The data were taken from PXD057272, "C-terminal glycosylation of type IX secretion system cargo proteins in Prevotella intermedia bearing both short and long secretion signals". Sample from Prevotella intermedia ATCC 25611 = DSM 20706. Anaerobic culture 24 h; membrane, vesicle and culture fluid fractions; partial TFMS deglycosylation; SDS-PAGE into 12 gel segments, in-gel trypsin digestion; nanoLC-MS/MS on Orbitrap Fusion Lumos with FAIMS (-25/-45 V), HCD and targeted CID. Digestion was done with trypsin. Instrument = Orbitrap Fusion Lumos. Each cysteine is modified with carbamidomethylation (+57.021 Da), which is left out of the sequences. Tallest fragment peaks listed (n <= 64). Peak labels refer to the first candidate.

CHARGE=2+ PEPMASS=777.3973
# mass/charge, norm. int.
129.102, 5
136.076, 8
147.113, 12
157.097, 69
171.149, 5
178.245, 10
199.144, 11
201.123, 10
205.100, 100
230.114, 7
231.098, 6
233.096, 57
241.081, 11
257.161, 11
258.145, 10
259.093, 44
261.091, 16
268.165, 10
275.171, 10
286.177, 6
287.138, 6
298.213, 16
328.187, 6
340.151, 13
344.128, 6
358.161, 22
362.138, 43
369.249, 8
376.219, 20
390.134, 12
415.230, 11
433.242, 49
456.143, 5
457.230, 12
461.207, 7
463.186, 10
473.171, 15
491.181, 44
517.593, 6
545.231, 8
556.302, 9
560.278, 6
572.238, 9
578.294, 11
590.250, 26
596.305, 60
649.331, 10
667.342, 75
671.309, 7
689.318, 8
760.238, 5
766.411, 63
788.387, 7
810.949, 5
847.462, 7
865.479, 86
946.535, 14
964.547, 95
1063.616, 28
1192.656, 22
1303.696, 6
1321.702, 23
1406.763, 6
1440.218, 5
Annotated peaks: y1-H2O+ (129.10) | imm Y (136.08) | y1+ (147.11) | int(VV-CO) (171.15) | int(VV) (199.14) | a2+ (205.10) | int(TQ) (230.11) | int(EE-CO) (231.10) | b2+ (233.10) | int(EE-H2O) (241.08) | y2-H2O+ (257.16) | y2-NH3+ (258.15) | int(EE) (259.09) | int(ME) (261.09) | y2+ (275.17) | int(GTQ) (287.14) | int(VVV) (298.21) | int(EVV) (328.19) | int(EEV-H2O) (340.15) | b3-H2O+ (344.13) | int(EEV) (358.16) | b3+ (362.14) | int(VVVA) (369.25) | y3+ (376.22) | int(MEE) (390.13) | y4-H2O+ (415.23) | y4+ (433.24) | int(EEVV) (457.23) | a4+ (463.19) | b4-H2O+ (473.17) | b4+ (491.18) | b5-H2O+ (572.24) | y5-H2O+ (578.29) | b5+ (590.25) | y5+ (596.31) | y6-H2O+ (649.33) | y6+ (667.34) | b6-H2O+ (671.31) | b6+ (689.32) | y7+ (766.41) | b7+ (788.39) | y8-H2O+ (847.46) | y8+ (865.48) | y9-H2O+ (946.54) | y9+ (964.55) | y10+ (1063.62) | y11+ (1192.66) | y12-H2O+ (1303.70) | y12+ (1321.70)
Peptide call: TMEEVVVVAYGTQK
Chance of being right: 0.99
Mass error: -0.4 ppm
Bond coverage: 12 of 13
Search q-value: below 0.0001
Neutral mass: 1552.780 Da